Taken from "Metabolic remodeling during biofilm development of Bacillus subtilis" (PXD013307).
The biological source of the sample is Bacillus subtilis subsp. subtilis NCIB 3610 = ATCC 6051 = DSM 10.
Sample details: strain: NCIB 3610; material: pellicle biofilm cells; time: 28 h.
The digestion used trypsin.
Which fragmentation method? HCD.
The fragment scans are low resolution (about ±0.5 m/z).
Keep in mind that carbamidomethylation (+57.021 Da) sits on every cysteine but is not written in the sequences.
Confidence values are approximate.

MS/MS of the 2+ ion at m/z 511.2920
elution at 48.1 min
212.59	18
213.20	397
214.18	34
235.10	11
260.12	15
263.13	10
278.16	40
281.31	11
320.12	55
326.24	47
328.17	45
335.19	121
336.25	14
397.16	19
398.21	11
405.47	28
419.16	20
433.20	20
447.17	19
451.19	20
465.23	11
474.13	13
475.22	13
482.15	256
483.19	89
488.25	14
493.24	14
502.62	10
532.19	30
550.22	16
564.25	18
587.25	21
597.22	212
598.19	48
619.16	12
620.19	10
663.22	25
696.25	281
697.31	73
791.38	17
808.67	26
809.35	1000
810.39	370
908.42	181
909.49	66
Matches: {"IVLVDFGMK": 0.99}
Error: +1.6 ppm | Intensity explained: 85% | Backbone bonds with an ion: 7 of 8 | Order not shown by the fragments: M8-K9
Identified fragments: y2 (278.16) | y3 (335.19) | y4 (482.15) | y5 (597.22) | y6 (696.25) | y7 (809.35) | y7^2 (405.47) | y8 (908.42) | b2 (213.20) | b3 (326.24) | y4 M+1 (483.19) | y5 M+1 (598.19) | y6 M+1 (697.31) | y7 M+1 (810.39) | y8 M+1 (909.49)